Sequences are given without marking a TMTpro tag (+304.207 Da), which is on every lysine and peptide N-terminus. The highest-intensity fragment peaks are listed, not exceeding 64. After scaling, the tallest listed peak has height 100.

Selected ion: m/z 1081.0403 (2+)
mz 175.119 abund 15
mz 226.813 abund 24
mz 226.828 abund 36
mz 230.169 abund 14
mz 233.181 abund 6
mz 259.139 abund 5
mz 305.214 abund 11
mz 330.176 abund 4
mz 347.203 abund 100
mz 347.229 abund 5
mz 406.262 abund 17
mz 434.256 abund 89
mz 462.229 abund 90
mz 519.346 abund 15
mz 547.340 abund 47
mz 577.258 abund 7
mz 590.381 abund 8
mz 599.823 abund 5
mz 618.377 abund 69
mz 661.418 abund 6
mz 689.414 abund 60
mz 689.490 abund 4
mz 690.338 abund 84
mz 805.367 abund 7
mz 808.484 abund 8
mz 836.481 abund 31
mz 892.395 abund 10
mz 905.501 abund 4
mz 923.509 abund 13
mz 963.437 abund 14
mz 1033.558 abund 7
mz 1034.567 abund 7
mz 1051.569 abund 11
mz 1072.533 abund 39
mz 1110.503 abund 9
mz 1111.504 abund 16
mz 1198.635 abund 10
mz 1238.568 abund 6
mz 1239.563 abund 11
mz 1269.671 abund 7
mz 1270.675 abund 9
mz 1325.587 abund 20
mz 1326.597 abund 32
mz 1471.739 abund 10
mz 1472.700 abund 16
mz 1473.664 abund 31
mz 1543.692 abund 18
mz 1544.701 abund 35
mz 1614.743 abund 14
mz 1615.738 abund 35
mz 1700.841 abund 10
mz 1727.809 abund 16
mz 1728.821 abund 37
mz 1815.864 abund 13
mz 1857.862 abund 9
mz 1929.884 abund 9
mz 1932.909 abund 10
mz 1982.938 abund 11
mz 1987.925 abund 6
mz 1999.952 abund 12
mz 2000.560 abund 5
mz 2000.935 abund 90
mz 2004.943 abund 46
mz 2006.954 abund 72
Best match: ELAAFSQFASDLDDATR
Reliability: almost certain
Next best: nothing close
Modifications: only the fixed ones
Theoretical neutral mass: 2160.0660 Da
Bond coverage: 15 of 16
Neutral mass: 2160.066 Da
Order not shown by the fragments: A15-T16
What each peak is: 347.203 is y3 | 462.229 is y4 | 434.256 is b1 | 690.338 is y6 | 618.377 is b3 | 689.414 is b4 | 547.340 is b2 | 1072.533 is p-NH3(2+) | 836.481 is b5 | 1325.587 is y12 | 1543.692 is y14 | 406.262 is a1 | 1727.809 is y16 | 175.119 is y1 | 519.346 is a2 | 1614.743 is y15 | 963.437 is y9 | 923.509 is b6 | 1051.569 is b7 | 305.214 is cleaved tag | 1471.739 is b11 | 892.395 is y8 | 1198.635 is b8 | 1110.503 is y10 | 1270.675 is b9 isotope | 590.381 is a3 | 808.484 is a5 | 1034.567 is b7-H2O isotope | 805.367 is y7 | 1033.558 is b7-H2O | 1269.671 is b9 | 577.258 is y5 | 661.418 is a4 | 1238.568 is y11 | 259.139 is y2-NH3 | 905.501 is b6-H2O | 330.176 is y3-NH3

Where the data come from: Digestion was done with trypsin. The data come from Orbitrap Fusion Lumos.